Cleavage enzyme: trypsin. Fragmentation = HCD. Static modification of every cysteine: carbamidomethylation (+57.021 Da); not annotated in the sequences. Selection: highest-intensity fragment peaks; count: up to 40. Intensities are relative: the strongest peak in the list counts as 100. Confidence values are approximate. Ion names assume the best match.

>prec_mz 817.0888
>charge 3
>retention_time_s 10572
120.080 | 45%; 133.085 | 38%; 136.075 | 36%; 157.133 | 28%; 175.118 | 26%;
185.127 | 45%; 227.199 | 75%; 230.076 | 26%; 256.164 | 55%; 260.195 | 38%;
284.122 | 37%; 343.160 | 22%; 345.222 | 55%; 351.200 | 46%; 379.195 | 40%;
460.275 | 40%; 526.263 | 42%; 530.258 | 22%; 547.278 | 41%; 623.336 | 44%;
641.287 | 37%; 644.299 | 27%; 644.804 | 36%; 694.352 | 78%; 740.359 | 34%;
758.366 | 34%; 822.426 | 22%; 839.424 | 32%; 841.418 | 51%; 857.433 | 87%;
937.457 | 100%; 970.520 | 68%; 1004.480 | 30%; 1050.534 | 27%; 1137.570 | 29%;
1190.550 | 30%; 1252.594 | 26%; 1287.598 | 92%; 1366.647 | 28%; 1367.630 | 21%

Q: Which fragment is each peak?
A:
y2 +LK 260.195
y4 +AE 460.275
y5 +Y 623.336
y7 +QA 822.426
y8 +D 937.457
y9 +L 1050.534
y10 +S 1137.570
y11 +D 1252.594
y12 +N 1366.647
y13^2+ +I 740.359
b3 +EPG 284.122
b7 758.366
b8 +V 857.433
b9 +I 970.520
b4-H2O 379.195
b5-H2O 526.263
b6-H2O 641.287
b8-H2O 839.424
internal ND 230.076
internal IND 343.160
internal PGLFD 530.258
Imm-F 120.080
Imm-Y 136.075

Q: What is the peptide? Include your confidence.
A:
1. EPGLFDVVIINDSLDQAYAELK, almost certain